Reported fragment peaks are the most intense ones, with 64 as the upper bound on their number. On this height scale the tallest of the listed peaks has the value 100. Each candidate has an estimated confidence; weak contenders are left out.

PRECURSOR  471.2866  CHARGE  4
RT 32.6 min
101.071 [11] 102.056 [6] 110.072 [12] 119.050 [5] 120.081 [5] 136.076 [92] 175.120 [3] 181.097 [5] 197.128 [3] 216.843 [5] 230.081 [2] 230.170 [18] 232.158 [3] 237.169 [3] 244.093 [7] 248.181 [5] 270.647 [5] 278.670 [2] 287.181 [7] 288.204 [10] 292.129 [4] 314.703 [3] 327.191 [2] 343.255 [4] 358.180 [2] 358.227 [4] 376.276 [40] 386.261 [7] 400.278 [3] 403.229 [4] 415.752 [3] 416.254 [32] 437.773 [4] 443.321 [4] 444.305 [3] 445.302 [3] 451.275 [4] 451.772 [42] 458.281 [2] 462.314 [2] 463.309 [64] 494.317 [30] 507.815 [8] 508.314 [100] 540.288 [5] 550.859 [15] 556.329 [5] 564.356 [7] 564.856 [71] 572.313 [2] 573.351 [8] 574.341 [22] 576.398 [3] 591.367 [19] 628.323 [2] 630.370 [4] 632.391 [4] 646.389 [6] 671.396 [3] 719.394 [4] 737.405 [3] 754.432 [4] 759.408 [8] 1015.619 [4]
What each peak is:
376.276: y1
463.309: y2
232.158: y2++
591.367: y3
754.432: y4
416.254: b3++
451.772: b4++
1015.619: b5
508.314: b5++
564.856: b6++
646.389: b7++
445.302: y2-H2O
573.351: y3-H2O
574.341: y3-NH3
287.181: y3-H2O++
737.405: y4-NH3
292.129: int(YQ)
101.071: imm(Q)
102.056: imm(E)
136.076: imm(Y)
230.170: tag ion
Top candidate: (tmt)-K(tmt)EDALLYQSK(tmt), secure, 99%
Mods: a TMT 6/10/11-plex tag on the N-terminus, a TMT 6/10/11-plex tag on K1 and a TMT 6/10/11-plex tag on K10; Molecular formula: C77[13C]12H147N16[15N]3O24; Calculated monoisotopic mass: 1881.1180 Da; Error: -0.4 ppm; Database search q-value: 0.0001; Organism: Rattus norvegicus; Precursor neutral mass: 1881.117 Da; Order not fixed by the main ion series: K1-D3
Probable second peptide in the scan: (tmt)-TLEGELHDLR (3+, m/z 471.26): y1 175.120, y2 288.204, y3 403.229, b2 444.305, y4 540.288, b4 630.370, b5 759.408

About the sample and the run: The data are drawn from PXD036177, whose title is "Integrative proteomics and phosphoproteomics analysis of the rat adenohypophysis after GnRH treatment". The material is from Rattus norvegicus. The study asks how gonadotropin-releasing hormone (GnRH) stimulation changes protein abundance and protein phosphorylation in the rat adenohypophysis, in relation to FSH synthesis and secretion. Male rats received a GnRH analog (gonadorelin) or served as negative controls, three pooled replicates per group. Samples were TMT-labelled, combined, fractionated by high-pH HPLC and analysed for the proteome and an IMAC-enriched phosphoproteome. Enzyme used for proteolysis: trypsin. How were the spectra acquired? On Q Exactive HF, using HCD.